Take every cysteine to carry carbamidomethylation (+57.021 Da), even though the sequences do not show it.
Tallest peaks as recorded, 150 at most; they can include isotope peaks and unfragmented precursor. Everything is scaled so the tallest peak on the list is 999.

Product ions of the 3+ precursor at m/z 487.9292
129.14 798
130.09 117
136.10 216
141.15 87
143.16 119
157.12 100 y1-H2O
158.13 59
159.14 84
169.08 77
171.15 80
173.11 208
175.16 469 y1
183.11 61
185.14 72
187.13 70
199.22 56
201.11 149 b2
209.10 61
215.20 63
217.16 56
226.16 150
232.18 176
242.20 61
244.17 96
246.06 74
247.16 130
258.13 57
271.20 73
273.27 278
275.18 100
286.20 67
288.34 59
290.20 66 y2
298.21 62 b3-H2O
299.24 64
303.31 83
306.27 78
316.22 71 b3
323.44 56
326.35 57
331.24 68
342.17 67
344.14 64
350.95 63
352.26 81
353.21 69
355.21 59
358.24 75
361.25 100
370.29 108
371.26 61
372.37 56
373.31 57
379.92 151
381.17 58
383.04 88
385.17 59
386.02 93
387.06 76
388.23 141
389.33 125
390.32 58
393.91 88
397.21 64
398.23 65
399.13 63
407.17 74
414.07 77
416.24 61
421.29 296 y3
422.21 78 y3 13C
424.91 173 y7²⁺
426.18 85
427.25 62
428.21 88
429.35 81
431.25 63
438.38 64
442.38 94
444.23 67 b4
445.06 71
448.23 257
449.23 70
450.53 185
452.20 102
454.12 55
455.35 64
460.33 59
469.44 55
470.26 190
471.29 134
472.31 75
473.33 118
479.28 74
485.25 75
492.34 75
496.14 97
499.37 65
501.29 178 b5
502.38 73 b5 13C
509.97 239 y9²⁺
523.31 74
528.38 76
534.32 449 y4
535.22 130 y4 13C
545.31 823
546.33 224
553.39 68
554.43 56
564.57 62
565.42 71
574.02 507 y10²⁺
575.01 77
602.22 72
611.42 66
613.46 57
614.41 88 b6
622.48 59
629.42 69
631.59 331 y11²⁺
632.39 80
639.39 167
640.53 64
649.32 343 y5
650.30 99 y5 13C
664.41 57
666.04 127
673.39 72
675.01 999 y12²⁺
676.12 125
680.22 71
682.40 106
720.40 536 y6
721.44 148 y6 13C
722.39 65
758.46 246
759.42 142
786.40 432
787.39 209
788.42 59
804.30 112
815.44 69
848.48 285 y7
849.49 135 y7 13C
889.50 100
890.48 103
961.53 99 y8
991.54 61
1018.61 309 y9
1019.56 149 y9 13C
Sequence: LSDKGLKADLMDR (0.99)
Calculated mass: 1460.7657 Da
Error: +0.0 ppm
Backbone bonds with an ion: 12 of 12
Source protein: Heterogeneous nuclear ribonucleoprotein U (Hnrnpu, Q8VEK3)
Location: 25-37
Taxon: Mus musculus
Order not shown by the fragments: none

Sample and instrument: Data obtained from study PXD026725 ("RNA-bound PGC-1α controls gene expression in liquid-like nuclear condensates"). The sample under study is from Mus musculus. Digestion was done with trypsin. Fragments were measured at unit resolution, so match them within 0.5 m/z.